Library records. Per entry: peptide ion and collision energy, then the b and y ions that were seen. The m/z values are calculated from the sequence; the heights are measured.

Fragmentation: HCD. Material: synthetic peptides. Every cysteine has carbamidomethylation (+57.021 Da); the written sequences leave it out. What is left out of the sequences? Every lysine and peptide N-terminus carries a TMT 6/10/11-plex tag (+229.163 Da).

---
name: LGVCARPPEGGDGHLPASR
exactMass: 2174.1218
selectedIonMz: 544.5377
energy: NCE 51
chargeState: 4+
mz_array: [175.119, 215.624, 262.151, 333.188, 343.254, 398.195, 400.276, 430.241, 443.760, 455.230, 492.287, 499.344, 543.325, 605.334, 633.845, 659.375, 662.356, 719.869, 730.412, 737.405, 748.380, 886.513, 1192.571]
intensity_array: [55, 6, 11, 17, 18, 1, 26, 100, 11, 4, 2, 22, 18, 5, 2, 15, 6, 40, 8, 3, 7, 2, 1]
ion: ["y1", "y4^2", "y2", "y3", "b1", "y12^3", "b2", "y4", "b6^2", "y9^2", "b7^2", "b3", "y5", "b9^2", "b10^2", "b4", "b11^2", "b12^2", "b5", "y7", "b13^2", "b6", "y12"]

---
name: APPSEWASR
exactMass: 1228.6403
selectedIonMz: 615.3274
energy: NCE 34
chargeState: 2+
mz_array: [175.119, 262.151, 301.207, 333.188, 398.260, 416.701, 465.227, 519.267, 582.345, 648.310, 711.387, 735.342, 832.395, 897.467, 929.448, 968.504, 1055.536]
intensity_array: [17, 3, 100, 2, 5, 7, 38, 28, 4, 2, 34, 5, 13, 7, 96, 8, 6]
ion: ["y1", "y2", "b1", "y3", "b2", "y7^2", "y8^2", "y4", "b4", "y5", "b5", "y6", "y7", "b6", "y8", "b7", "b8"]

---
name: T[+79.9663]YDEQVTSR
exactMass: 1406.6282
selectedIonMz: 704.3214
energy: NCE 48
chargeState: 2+
mz_array: [175.119, 262.151, 363.199, 411.184, 462.267, 590.326, 689.274, 719.368, 818.317, 834.395, 946.376, 997.458]
intensity_array: [100, 29, 28, 10, 18, 30, 10, 58, 6, 13, 2, 7]
ion: ["y1", "y2", "y3", "b1", "y4", "y5", "b3", "y6", "b4", "y7", "b5", "y8"]

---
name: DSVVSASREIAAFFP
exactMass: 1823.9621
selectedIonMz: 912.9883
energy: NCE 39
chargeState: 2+
mz_array: [116.071, 263.139, 345.197, 432.229, 516.288, 531.298, 580.809, 630.366, 637.351, 672.870, 708.388, 717.398, 781.922, 788.435, 855.457, 875.467, 950.509, 1037.542, 1108.579, 1160.611, 1195.611, 1294.679, 1393.747, 1415.769, 1480.779, 1562.838]
intensity_array: [65, 42, 66, 58, 19, 62, 30, 55, 25, 62, 100, 33, 88, 29, 35, 15, 5, 5, 5, 3, 18, 17, 6, 9, 28, 7]
ion: ["y1", "y2", "b1", "b2", "b8^2", "b3", "b9^2", "b4", "b10^2", "b11^2", "b12^2", "b5", "b13^2", "b6", "b14^2", "b7", "y8", "y9", "y10", "b9", "y11", "y12", "y13", "b12", "y14", "b13"]

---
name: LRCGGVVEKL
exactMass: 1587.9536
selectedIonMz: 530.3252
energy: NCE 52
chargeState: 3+
mz_array: [132.102, 250.181, 343.254, 358.707, 387.218, 436.752, 486.287, 489.360, 499.355, 550.808, 618.402, 659.386, 716.407, 773.429, 872.497, 971.566, 1100.608]
intensity_array: [23, 40, 100, 7, 65, 32, 13, 73, 40, 10, 53, 8, 12, 38, 30, 8, 15]
ion: ["y1", "b2^2", "b1", "b4^2", "b5^2", "b6^2", "b7^2", "y2", "b2", "b8^2", "y3", "b3", "b4", "b5", "b6", "b7", "b8"]

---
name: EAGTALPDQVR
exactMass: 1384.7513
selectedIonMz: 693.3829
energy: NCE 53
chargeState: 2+
mz_array: [175.119, 274.187, 359.213, 402.246, 430.250, 487.271, 517.273, 588.319, 614.326, 659.356, 727.410, 772.440, 798.447]
intensity_array: [100, 14, 72, 58, 25, 37, 2, 64, 6, 30, 1, 4, 1]
ion: ["y1", "y2", "b1", "y3", "b2", "b3", "y4", "b4", "y5", "b5", "y6", "b6", "y7"]

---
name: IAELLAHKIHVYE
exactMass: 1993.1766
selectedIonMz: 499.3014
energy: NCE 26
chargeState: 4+
mz_array: [148.060, 311.124, 343.254, 385.556, 409.235, 410.192, 414.291, 445.624, 446.929, 483.318, 484.624, 489.303, 509.300, 529.005, 543.334, 547.251, 562.027, 577.830, 613.348, 616.382, 656.418, 667.932, 669.890, 724.474, 726.432, 769.502, 840.539]
intensity_array: [13, 26, 1, 2, 4, 1, 7, 5, 5, 9, 7, 2, 2, 72, 29, 1, 100, 17, 34, 28, 25, 1, 16, 3, 3, 5, 2]
ion: ["y1", "y2", "b1", "y7^3", "y8^3", "y3", "b2", "b8^3", "y9^3", "b9^3", "y10^3", "b7^2", "y6^2", "b10^3", "b3", "y4", "b11^3", "y7^2", "y8^2", "b12^3", "b4", "b8^2", "y9^2", "b9^2", "y10^2", "b5", "b6"]